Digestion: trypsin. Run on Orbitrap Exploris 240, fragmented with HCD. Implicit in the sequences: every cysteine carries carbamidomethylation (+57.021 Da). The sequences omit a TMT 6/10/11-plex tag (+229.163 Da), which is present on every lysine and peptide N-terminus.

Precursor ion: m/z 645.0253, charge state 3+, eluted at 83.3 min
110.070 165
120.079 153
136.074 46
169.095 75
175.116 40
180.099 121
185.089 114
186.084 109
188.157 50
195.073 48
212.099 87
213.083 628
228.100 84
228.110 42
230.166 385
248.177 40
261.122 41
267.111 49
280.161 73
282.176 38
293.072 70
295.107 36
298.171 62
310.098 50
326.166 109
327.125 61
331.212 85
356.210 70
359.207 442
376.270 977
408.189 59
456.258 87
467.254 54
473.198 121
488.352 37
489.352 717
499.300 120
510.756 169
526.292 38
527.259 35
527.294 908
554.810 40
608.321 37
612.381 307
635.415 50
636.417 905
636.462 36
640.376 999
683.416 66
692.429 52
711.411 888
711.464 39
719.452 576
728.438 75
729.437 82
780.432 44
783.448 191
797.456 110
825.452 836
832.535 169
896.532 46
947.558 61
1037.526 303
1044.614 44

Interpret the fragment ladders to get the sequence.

For precursor m/z 645.0253 and charge 3+: neutral mass 1932.054 Da.

Reading the y ions from the C-terminus, with water plus a proton (19.018) as the start:
y1 376.270: +357.252 = K(+229.16)
y2 489.352: +113.082 = L/I
y3 636.417: +147.065 = F
y4 783.448: +147.031 = M(+15.99)
y5 896.532: +113.084 = L/I
The gap from the last y ion to the whole peptide (MH+) is 1036.53, which corresponds to an unassigned stretch

For the b series, read from the N-terminus and start from a proton (1.007):
b1 359.207: +358.200 = E with the terminal +229.16
b2 456.258: +97.051 = P
b3 527.294: +71.036 = A
b4 640.376: +113.082 = L/I
b5 711.411: +71.035 = A
b6 825.452: +114.041 = N
b8 1037.526: +212.074 = a gap consistent with D + P

Combined: EPALAN(212.074 Da)LM[+15.9949]FLK. These steps give only the mass of each gap. I and L are not distinguished.

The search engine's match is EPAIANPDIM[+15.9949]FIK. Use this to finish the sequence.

212.074 = PD (calculated 212.080)
Its calculated mass is 1932.080 Da, and the precursor gives 1932.054.

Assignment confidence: 0.99
Fragment assignments:
mz,ion
376.270,y1
489.352,y2
636.417,y3
783.448,y4
896.532,y5
554.810,y7++
359.207,b1
456.258,b2
527.294,b3
640.376,b4
711.411,b5
825.452,b6
1037.526,b8
719.452,y4-CH4SO
832.535,y5-CH4SO
947.558,y6-CH4SO
1044.614,y7-CH4SO
331.212,a1
499.300,a3
612.381,a4
683.416,a5
797.456,a6
169.095,int PA
185.089,int PD-CO
186.084,int AN
212.099,int NP
213.083,int PD
261.122,int IM[+15.9949]
267.111,int M[+15.9949]F-CO
282.176,int PAI
295.107,int M[+15.9949]F
326.166,int PDI
327.125,int NPD
408.189,int IM[+15.9949]F
467.254,int PAIAN
473.198,int PDIM[+15.9949]
120.079,imm F
230.166,tag ion